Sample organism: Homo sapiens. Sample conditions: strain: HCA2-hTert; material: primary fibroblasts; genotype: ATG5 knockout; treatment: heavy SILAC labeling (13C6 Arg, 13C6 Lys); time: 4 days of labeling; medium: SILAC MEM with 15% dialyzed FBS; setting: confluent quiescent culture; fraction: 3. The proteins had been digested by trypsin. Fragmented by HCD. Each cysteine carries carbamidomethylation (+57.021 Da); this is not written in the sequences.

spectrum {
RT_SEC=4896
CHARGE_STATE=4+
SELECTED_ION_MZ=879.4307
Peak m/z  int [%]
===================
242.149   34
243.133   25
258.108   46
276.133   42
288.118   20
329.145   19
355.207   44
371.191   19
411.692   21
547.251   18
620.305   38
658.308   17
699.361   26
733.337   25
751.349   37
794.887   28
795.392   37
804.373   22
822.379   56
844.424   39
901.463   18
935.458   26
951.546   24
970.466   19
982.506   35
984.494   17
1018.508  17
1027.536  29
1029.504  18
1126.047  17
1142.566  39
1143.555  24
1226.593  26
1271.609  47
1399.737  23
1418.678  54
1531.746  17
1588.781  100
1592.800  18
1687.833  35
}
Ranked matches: {"FQSSAVMALQEASEAYLVGLFEDTNLCAIHAK as its M+1 isotope": "fairly confident"}
Theoretical neutral mass: 3512.6956 Da
Share of listed intensity explained: 77%
Backbone bonds with an ion: 16 of 31
Protein: Histone H3.2 (H3C15, Q71DI3)
Residues: 85-116
Order not fixed by the main ion series: F1-Q2, S3-V6, Q10-A12, S13-A15, Y16-L17, T24-L26, C27-I29, H30-K32
Fragment assignments: 1588.781: y14; 822.379: b8; 1418.678: y12; 1271.609: y11; 258.108: int(QE); 355.207: y3; 276.133: b2; 1142.566: y10; 844.424: y15^2; 620.305: b6; 751.349: b7; 795.392: y14^2 13C; 982.506: y17^2; 1687.833: y15; 242.149: int(LQ); 1027.536: y9; 794.887: y14^2; 699.361: y6; 935.458: b9; 733.337: b7-18; 804.373: b8-18; 288.118: int(EAS); 329.145: int(QEA); 371.191: int(LQE); 1126.047: y20^2; 1531.746: y13